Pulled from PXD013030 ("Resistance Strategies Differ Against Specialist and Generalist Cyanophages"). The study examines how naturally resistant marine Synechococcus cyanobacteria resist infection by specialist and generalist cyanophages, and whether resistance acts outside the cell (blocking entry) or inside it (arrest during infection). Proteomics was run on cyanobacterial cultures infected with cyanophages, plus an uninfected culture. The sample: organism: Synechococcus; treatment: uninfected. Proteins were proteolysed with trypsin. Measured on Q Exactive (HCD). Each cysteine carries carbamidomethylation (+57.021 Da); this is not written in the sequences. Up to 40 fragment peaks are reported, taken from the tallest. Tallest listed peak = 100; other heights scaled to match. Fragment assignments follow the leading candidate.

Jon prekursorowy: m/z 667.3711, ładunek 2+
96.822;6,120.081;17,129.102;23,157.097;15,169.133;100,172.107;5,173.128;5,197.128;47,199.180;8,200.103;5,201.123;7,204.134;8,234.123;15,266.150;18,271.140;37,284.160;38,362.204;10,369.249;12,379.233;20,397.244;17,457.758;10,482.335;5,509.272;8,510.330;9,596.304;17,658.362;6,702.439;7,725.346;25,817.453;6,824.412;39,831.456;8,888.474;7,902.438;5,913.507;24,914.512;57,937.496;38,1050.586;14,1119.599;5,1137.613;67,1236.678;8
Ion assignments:
* 204.134 = y(2) +GK
* 362.204 = y(4) +GT
* 509.272 = y(5) +F
* 596.304 = y(6) +S
* 725.346 = y(7) +E
* 824.412 = y(8) +V
* 937.496 = y(9) +L
* 1050.586 = y(10) +I
* 1137.613 = y(11) +S
* 1236.678 = y(12) +V
* 197.128 = b(2) +PV
* 284.160 = b(3) +S
* 397.244 = b(4) +I
* 510.330 = b(5) +L
* 129.102 = y(1)-H2O
* 1119.599 = y(11)-H2O
* 266.150 = b(3)-H2O
* 379.233 = b(4)-H2O
* 169.133 = a(2)
* 369.249 = a(4)
* 482.335 = a(5)
* 658.362 = precursor-H2O 2+
* 173.128 = int. SI-CO
* 201.123 = int. SI
* 120.081 = immonium F
ID: PVSILVESFGTGK (0.99)
PTMs: none; Elemental formula: C61H100N14O19; Theoretical neutral mass: 1332.7289 Da; Precursor mass error: -1.0 ppm; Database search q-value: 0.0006; Residues whose order the peaks leave open: G10-T11, G12-K13